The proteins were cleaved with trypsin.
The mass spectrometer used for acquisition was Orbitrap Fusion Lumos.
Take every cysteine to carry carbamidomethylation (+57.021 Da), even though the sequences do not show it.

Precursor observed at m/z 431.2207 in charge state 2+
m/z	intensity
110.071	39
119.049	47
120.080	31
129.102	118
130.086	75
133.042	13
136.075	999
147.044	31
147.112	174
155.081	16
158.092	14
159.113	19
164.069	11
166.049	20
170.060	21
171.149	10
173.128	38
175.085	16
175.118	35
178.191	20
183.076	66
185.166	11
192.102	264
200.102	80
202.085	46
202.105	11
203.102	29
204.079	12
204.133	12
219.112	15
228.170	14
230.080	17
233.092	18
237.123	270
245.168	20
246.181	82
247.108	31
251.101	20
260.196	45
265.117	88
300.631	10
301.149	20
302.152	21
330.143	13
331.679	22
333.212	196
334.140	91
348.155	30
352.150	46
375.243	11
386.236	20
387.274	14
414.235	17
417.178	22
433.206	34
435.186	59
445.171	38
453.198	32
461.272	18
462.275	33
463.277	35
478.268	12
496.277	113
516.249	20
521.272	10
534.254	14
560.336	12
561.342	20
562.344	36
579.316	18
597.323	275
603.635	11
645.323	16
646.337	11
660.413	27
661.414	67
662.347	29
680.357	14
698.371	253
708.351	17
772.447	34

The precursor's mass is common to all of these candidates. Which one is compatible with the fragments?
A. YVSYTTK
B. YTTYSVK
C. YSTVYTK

The answer is B, YTTYSVK. Matching the b and y ions to the spectrum gives 2 for A, 7 for B and 4 for C.

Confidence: 0.99
Ion assignments: 136.075 immonium Y; 597.323 y_5; 237.123 a_2; 698.371 y_6; 333.212 y_3; 147.112 y_1; 129.102 y_1-H2O; 496.277 y_4; 334.140 internal TYS-H2O; 265.117 b_2; 246.181 y_2; 130.086 y_1-NH3; 352.150 internal TYS; 453.198 internal TTYS; 247.108 b_2-H2O; 348.155 b_3-H2O; 203.102 internal TT; 251.101 internal YS; 579.316 y_5-H2O; 233.092 internal YS-H2O; 680.357 y_6-H2O; 228.170 y_2-H2O; 478.268 y_4-H2O